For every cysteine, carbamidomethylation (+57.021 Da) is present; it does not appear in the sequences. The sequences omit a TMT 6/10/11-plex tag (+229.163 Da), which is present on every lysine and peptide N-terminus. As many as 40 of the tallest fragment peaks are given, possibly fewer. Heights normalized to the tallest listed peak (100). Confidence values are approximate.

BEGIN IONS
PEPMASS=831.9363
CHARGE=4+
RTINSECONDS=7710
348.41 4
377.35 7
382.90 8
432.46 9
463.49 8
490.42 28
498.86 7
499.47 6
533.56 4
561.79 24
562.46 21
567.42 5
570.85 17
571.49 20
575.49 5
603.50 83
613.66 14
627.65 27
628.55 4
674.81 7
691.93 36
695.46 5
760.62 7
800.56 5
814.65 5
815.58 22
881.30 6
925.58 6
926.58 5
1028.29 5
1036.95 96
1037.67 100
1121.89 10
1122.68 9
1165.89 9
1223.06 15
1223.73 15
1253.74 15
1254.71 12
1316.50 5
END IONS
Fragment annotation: [(925.58, "y8"), (463.49, "y8 2+"), (1036.95, "y19 2+"), (1121.89, "y21 2+ +GI"), (1223.06, "y23 2+ +DS"), (815.58, "y23 3+"), (567.42, "b3 +HSL"), (695.46, "b4 +Q"), (348.41, "b4 2+"), (498.86, "b7 2+ +SVD"), (570.85, "b9 2+ +SG"), (1253.74, "b10 +I"), (627.65, "b10 2+"), (1037.67, "b18 2+"), (382.90, "b5-H2O 2+"), (432.46, "b6-H2O 2+"), (561.79, "y10 2+ or b9-H2O 2+"), (1254.71, "b10 iso1")]
Ranking: {"HSLQSVDSGIPTLEIGNPEPVPCSAVHVR": "90%"}
Monoisotopic mass: 3323.7135 Da
Protein's organism: Homo sapiens
Order not fixed by the main ion series: H1-L3, S5-V6, P11-P18, E19-V21, P22-R29

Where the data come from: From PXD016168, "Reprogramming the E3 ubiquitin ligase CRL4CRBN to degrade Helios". The sample analysed here came from Homo sapiens. Conditions of this sample: run type: fraction series; strain: Jurkat; material: cells; health: T-cell acute lymphoblastic leukemia cell line; time: 4 hours; tmt channels: vehicle (DMSO) x3, ALV1 1 µM, ALV2 1 µM; fraction: 8. The enzyme used for digestion was trypsin. Acquired on Orbitrap Fusion Lumos with CID. Expect fragment mass errors of up to 0.5 m/z.